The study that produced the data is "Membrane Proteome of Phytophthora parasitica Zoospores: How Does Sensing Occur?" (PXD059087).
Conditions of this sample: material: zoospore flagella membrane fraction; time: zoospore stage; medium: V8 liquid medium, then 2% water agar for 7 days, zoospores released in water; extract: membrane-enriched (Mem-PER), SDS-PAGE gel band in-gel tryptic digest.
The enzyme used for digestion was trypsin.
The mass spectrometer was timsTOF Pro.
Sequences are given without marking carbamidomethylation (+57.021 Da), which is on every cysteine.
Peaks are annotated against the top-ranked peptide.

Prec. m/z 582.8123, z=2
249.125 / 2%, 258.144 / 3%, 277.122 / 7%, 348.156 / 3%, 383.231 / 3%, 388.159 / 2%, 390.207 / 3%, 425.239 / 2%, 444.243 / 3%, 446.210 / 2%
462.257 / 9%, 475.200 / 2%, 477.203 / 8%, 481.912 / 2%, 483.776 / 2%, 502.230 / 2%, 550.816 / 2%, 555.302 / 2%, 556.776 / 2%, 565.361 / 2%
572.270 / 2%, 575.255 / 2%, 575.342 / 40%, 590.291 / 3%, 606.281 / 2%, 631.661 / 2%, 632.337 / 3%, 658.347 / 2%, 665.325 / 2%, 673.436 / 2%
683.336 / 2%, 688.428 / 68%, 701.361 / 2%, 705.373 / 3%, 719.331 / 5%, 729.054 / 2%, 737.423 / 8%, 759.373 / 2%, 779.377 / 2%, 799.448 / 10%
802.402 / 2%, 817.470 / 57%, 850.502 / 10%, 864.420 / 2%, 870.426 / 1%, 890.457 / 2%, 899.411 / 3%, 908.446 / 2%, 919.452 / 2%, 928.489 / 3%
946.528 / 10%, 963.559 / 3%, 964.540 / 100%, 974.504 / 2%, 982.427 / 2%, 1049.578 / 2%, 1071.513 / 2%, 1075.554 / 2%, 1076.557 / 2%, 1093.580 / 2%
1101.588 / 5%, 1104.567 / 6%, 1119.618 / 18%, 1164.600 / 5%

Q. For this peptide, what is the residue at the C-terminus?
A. K (lysine).

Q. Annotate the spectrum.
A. 462.26 -> y4, 575.34 -> y5 +I, 688.43 -> y6 +I, 817.47 -> y7 +Q(deam), 964.54 -> y8 +F, 1093.58 -> y9 +E, 348.16 -> b3 +AEF, 477.20 -> b4 +Q(deam), 590.29 -> b5 +I, 919.45 -> b8 +IES, 444.24 -> y4-H2O, 799.45 -> y7-H2O, 946.53 -> y8-H2O, 1076.56 -> y9-NH3, 572.27 -> b5-H2O, 249.13 -> internal-EF-CO, 277.12 -> internal-EF, 390.21 -> internal-FQ(deam)I

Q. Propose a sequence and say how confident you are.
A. AEFQ(deam)IIESVK, 0.99

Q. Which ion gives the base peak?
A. m/z 964.540 is identified as y8, representing the last 8 residues (FQIIESVK), charge 1+.